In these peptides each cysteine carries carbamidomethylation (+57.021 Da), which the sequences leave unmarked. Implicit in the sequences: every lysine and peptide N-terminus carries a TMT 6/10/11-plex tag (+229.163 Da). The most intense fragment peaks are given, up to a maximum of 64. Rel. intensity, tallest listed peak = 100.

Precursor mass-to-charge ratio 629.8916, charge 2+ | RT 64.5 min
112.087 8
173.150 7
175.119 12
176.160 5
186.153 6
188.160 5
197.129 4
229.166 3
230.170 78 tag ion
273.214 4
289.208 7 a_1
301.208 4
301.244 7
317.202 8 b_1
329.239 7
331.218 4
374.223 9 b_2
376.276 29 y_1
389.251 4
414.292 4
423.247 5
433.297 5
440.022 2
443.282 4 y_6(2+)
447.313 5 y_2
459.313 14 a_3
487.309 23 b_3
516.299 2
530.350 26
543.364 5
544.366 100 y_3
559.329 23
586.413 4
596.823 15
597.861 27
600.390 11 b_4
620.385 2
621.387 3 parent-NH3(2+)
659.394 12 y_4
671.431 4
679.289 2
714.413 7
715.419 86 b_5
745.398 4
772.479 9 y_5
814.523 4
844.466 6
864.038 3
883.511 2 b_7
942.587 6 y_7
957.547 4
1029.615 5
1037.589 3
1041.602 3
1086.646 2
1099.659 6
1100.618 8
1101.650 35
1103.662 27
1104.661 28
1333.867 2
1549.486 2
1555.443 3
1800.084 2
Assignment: SGILDPAK
ID confidence: secure, 99%
Chemical formula: C51[13C]8H101N11[15N]2O16
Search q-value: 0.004
Source protein: Chaperonin GroEL 2 (groEL2, Q5N3T6)
Protein's organism: Synechococcus sp.
Observed mass: 1257.769 Da
Specificity: one end was not made by the enzyme

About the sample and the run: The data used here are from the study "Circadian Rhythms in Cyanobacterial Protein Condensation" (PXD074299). Organism of origin: Synechococcus elongatus PCC 7942 = FACHB-805. The sample: strain: PCC 7942; time: dusk; extract: insoluble pellet fraction. Protease used: trypsin. Data were collected with HCD fragmentation on Orbitrap Fusion Lumos.